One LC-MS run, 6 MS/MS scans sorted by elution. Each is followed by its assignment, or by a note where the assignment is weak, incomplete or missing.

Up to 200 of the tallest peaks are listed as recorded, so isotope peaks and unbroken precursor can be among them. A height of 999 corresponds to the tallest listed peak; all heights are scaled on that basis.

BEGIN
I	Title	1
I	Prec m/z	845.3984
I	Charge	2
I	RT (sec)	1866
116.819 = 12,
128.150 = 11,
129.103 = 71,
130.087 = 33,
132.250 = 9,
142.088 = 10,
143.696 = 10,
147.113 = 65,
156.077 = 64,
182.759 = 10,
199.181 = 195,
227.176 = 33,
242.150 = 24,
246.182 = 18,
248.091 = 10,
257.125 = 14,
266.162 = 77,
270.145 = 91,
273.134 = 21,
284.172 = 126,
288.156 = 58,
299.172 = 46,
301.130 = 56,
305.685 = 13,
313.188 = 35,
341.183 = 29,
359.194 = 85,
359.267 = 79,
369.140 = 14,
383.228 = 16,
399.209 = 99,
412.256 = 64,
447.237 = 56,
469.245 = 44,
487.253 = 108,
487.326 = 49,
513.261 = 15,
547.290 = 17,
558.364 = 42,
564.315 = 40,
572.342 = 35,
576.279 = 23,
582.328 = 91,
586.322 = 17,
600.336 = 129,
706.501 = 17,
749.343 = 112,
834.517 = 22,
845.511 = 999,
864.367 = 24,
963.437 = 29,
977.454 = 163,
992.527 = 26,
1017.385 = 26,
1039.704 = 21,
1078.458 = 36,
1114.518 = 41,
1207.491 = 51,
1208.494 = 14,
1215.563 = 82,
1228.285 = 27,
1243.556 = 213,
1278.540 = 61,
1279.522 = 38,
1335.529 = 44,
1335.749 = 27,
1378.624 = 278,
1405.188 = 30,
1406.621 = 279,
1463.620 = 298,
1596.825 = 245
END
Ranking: {"LIGQAEDVEHEYHK with a sodium ion in place of a proton (+21.982 Da) (unlocalised)": 0.90}
Ion assignments:
mz,ion
1463.620,y(12)
1406.621,b(12)
1378.624,a(12)
1243.556,b(11)
199.181,a(2)
977.454,b(9)
284.172,y(2)
1215.563,a(11)
266.162,y(2)-H2O
129.103,y(1)-H2O
147.113,y(1)
412.256,b(4)
1278.540,y(10)
447.237,y(3)
301.130,internal YH
1207.491,y(9)
299.172,internal IGQ
1114.518,b(10)
1078.458,y(8)
130.087,y(1)-NH3
227.176,b(2)
963.437,y(7)
864.367,y(6)
576.279,y(4)
273.134,internal YH-CO
1208.494,y(9) iso1
257.125,internal GQA

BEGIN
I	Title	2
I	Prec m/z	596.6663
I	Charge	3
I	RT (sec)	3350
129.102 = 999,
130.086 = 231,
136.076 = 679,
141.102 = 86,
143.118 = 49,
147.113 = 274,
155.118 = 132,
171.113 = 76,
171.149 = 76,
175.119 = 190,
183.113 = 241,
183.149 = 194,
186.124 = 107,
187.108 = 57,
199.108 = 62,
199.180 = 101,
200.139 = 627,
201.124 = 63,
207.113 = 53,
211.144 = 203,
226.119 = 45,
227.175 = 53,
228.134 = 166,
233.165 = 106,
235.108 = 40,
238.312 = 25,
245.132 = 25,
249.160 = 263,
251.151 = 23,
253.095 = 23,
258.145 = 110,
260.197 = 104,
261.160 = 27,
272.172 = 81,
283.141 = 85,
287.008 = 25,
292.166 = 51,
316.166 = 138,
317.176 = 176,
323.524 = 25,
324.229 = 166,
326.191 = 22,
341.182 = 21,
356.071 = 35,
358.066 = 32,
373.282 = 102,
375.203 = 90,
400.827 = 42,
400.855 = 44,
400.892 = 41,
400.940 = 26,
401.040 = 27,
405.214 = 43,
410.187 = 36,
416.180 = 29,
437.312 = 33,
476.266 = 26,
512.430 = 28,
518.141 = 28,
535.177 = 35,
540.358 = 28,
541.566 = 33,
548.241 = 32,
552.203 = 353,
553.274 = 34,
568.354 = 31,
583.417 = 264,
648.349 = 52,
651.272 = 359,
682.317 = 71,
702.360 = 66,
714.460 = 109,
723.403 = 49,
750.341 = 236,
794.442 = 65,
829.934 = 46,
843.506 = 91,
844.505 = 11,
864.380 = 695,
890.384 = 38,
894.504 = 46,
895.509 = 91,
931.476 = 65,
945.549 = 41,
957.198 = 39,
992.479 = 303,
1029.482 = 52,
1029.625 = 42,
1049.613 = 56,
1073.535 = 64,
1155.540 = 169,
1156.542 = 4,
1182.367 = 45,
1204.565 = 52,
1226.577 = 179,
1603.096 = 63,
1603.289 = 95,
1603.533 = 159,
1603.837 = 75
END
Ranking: {"KWDGKDLTEMPILIK selected as M+1": 0.90}
Residues the ladder does not order: W2-T8, P11-I12
Ion assignments:
mz,ion
129.102,y(1)-H2O
147.113,y(1)
583.417,y(5)
130.086,y(1)-NH3
714.460,y(6)
260.197,y(2)
373.282,y(3)
843.506,y(7)
1073.535,b(9)
1204.565,b(10)
829.934,y(14)++
844.505,y(7) iso1

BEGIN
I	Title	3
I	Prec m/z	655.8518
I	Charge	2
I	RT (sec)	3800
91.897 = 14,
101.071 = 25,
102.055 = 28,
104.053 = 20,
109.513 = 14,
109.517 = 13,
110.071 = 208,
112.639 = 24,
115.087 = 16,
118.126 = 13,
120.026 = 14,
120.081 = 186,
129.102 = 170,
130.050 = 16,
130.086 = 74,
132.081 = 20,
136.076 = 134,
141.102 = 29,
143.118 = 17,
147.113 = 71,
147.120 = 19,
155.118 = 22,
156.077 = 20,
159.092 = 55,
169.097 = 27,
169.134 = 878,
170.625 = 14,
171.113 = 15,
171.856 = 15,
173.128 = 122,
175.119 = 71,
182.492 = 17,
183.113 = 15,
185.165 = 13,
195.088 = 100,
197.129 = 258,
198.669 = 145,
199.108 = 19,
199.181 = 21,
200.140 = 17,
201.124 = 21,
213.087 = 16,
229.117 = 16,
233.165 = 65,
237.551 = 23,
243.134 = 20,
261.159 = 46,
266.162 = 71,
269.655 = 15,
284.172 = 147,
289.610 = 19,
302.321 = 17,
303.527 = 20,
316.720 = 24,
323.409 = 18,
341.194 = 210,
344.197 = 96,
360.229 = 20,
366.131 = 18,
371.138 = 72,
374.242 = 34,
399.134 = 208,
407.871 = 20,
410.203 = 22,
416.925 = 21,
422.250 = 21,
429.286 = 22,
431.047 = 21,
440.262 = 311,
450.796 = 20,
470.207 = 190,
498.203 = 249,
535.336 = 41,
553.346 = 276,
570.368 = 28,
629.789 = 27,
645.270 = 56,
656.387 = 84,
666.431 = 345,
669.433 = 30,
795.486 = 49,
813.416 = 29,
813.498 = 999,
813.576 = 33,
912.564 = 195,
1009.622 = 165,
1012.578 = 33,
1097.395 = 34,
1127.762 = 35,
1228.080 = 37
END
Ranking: {"C[+39.9949]SAPVFIIVGHK": 0.70, "something unlisted": 0.30}
Ion assignments:
mz,ion
813.498,y(7)
169.134,internal PV-CO
666.431,y(6)
440.262,y(4)
553.346,y(5)
197.129,internal PV
498.203,b(5)
341.194,y(3)
399.134,b(4)
110.071,Imm-H
912.564,y(8)
470.207,a(5)
120.081,Imm-F
129.102,y(1)-H2O
1009.622,y(9)
284.172,y(2)
195.088,internal GH
344.197,internal PVF
130.086,y(1)-NH3
371.138,a(4)
266.162,y(2)-H2O
147.113,y(1)
233.165,internal FI-CO
645.270,b(6)
261.159,internal FI
374.242,internal FII
669.433,internal PVFIIV
141.102,internal AP-CO
570.368,internal PVFII
169.097,internal AP
422.250,y(4)-H2O
360.229,internal VFI

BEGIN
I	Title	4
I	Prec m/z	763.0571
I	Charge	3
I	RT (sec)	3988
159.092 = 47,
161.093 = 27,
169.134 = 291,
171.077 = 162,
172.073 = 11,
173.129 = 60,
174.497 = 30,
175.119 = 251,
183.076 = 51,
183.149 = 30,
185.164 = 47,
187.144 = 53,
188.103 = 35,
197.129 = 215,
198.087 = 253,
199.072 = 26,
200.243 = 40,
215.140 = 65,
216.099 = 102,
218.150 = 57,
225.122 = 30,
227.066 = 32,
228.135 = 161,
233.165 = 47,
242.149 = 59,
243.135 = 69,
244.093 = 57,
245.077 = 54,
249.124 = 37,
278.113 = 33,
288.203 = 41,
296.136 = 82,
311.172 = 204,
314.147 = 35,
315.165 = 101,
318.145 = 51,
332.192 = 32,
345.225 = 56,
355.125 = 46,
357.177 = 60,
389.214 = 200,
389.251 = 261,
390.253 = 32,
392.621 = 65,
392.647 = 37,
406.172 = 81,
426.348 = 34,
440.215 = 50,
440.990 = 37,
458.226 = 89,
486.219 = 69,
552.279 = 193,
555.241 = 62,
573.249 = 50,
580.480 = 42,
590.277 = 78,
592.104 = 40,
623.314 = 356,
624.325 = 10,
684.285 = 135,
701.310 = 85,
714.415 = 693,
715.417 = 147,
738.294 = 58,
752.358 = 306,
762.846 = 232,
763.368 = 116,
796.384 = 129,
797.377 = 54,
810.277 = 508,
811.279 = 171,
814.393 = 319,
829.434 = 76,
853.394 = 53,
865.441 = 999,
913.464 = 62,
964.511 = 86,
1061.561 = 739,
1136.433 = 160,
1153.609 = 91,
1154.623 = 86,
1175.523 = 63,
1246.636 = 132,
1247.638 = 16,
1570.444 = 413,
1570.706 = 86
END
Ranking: {"[+57.0215]-GTLEDQIVQANPVLEAYGNAK": 0.60, "something unlisted": 0.40}
Ion assignments:
mz,ion
865.441,y(8)
1061.561,y(10)
623.314,y(6)
814.393,b(7)
752.358,y(7)
169.134,internal PV-CO
198.087,b(2)-H2O
197.129,internal PV
311.172,b(3)-H2O
389.214,y(4)
552.279,y(5)
228.135,internal VQ
684.285,b(6)-NH3
1246.636,y(12)
796.384,b(7)-H2O
216.099,b(2)
315.165,y(3)-NH3
458.226,b(4)
964.511,y(9)
701.310,b(6)
406.172,internal AYGN
243.135,internal LE
486.219,internal LEDQ
215.140,internal TL
913.464,b(8)
555.241,b(5)-H2O
357.177,internal DQI
242.149,internal QI
218.150,y(2)
244.093,internal DQ
245.077,internal ED
187.144,internal TL-CO
573.249,b(5)
440.215,b(4)-H2O
314.147,internal QAN
188.103,a(2)
227.066,internal ED-H2O
332.192,y(3)
225.122,internal LE-H2O
1247.638,y(12) iso1
172.073,internal GN

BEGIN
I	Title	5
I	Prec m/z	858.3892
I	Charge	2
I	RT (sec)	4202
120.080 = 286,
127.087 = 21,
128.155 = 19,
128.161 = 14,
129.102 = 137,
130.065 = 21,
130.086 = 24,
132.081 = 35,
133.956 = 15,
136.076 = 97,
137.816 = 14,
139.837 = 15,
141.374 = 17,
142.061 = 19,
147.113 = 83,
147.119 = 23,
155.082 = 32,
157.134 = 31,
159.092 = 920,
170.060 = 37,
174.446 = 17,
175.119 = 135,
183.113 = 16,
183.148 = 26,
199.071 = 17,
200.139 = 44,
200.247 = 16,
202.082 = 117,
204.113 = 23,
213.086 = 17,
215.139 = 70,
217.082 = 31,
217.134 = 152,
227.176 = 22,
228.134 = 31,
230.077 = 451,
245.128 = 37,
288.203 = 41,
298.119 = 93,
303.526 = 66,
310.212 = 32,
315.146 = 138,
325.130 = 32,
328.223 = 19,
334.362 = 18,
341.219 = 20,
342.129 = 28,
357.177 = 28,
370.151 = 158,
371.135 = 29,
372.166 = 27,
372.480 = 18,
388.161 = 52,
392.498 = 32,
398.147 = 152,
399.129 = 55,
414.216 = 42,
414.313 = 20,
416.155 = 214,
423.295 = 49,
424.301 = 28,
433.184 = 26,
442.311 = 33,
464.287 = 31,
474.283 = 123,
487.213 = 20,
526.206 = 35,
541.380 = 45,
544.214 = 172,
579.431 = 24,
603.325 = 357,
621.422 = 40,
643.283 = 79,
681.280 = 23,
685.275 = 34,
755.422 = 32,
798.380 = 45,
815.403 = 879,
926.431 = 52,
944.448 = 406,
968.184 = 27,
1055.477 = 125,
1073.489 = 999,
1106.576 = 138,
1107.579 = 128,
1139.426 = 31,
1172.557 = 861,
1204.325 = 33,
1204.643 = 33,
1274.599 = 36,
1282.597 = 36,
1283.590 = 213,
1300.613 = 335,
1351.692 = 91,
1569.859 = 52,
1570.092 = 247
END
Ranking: {"[+57.0215]-DGWQVEEPDEWLR": 0.70, "something unlisted": 0.30}
Ion assignments:
mz,ion
1073.489,y(8)
159.092,Imm-W
815.403,y(6)
1172.557,y(9)
230.077,b(2)
944.448,y(7)
603.325,y(4)
1300.613,y(10)
416.155,b(3)
1283.590,y(10)-NH3
544.214,b(4)
398.147,b(3)-H2O
315.146,internal WQ
175.119,y(1)
1055.477,y(8)-H2O
474.283,y(3)
202.082,a(2)
643.283,b(5)
926.431,y(7)-H2O
388.161,a(3)
798.380,y(6)-NH3
200.139,internal QV-CO
414.216,internal WQV
288.203,y(2)
1282.597,y(10)-H2O
526.206,b(4)-H2O
228.134,internal QV
342.129,internal EPD
357.177,internal QVE
372.166,internal GWQ
213.086,internal PD

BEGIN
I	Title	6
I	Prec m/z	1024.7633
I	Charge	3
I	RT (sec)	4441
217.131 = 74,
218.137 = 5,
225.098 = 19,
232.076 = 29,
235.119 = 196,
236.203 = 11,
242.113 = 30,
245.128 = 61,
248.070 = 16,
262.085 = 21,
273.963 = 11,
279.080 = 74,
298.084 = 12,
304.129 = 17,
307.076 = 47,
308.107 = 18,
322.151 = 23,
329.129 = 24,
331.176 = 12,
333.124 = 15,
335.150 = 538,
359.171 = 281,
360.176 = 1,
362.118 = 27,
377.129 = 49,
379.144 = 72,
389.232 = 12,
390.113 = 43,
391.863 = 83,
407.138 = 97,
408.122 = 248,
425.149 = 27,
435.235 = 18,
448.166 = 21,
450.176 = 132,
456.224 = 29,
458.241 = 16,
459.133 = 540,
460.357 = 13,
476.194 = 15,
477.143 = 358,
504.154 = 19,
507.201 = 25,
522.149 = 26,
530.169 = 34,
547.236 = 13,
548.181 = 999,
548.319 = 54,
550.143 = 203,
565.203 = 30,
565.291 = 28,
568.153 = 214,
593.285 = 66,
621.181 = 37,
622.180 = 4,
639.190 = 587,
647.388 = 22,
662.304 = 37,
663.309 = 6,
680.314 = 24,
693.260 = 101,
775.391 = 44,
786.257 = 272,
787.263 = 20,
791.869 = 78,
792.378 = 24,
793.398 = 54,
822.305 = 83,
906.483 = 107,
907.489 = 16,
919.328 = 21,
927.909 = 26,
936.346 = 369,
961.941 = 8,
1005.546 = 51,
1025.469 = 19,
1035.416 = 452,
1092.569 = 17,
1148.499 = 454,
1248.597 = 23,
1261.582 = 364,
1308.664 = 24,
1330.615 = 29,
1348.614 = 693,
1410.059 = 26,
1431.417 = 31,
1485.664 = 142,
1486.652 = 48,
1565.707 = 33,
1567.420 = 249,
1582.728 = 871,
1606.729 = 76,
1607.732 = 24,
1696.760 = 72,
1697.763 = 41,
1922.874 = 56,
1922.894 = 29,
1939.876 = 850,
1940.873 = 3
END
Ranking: {"C[+39.9949]YTC[+57.0215]AFC[+57.0215]SVPFNPHSLLVNEQDDC[+57.0215]R": 0.75, "something unlisted": 0.25}
Ion assignments:
mz,ion
548.181,y(4)-NH3
1582.728,y(13)
1348.614,y(11)
639.190,b(5)
335.150,y(2)
1148.499,y(9)
1035.416,y(8)
936.346,y(7)
1261.582,y(10)
359.171,internal PFN
786.257,b(6)
408.122,b(3)
568.153,b(4)
550.143,b(4)-H2O
235.119,internal PH
1485.664,y(12)
450.176,y(3)
693.260,y(5)
407.138,internal YTC[+57.0215]-H2O
822.305,y(6)
791.869,y(13)++
217.131,internal PF-CO
279.080,a(2)
1696.760,y(14)
379.144,internal C[+57.0215]AF
593.285,internal PFNPH
245.128,internal PF
1922.874,y(16)-H2O
548.319,internal PHSLL
307.076,b(2)
390.113,b(3)-H2O
1697.763,y(14) iso1
621.181,b(5)-H2O
1565.707,y(13)-NH3
565.203,y(4)
232.076,internal C[+57.0215]A
456.224,internal PFNP
1330.615,y(11)-H2O
425.149,internal YTC[+57.0215]
680.314,internal PFNPHS
322.151,internal PHS
647.388,internal PHSLLV
262.085,internal TC[+57.0215]
919.328,y(7)-NH3
787.263,b(6) iso1
225.098,internal HS
308.107,internal FC[+57.0215]
435.235,internal PHSL
248.070,internal C[+57.0215]S
458.241,internal VPFN
333.124,internal TC[+57.0215]A
961.941,y(16)-H2O++
622.180,b(5)-H2O iso1
360.176,internal PFN iso1

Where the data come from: The sample is from Schistosoma mansoni. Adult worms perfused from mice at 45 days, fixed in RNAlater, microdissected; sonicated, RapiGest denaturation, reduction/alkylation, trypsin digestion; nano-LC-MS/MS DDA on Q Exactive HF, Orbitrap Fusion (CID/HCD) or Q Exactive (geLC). The sample: material: esophageal fragment; time: adult, 45 days after mouse infection. Digestion was done with trypsin.